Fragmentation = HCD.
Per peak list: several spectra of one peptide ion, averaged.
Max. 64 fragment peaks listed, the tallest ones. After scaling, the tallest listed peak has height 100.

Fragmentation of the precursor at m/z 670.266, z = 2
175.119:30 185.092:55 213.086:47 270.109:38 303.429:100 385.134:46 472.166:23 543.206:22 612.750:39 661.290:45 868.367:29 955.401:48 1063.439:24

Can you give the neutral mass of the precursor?
First m/z − 1.00728, then × 2: 1338.517 Da.

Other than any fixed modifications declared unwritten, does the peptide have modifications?
Yes, record oxidation on M8 and oxidation on M9.

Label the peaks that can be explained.
175.119 y1 +R, 868.367 y7, 955.401 y8 +S, 612.750 y11^2 +PGD, 213.086 b2 +DP, 270.109 b3 +G, 385.134 b4 +D, 472.166 b5 +S, 543.206 b6 +A, 1063.439 y10-CH4SO, 185.092 a2

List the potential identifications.
DPGDSAEM[+15.9949]M[+15.9949]QAR
Confidence: 99%

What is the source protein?
23S rRNA (guanine(745)-N(1))-methyltransferase (rlmA, P36999), residues 47 to 58.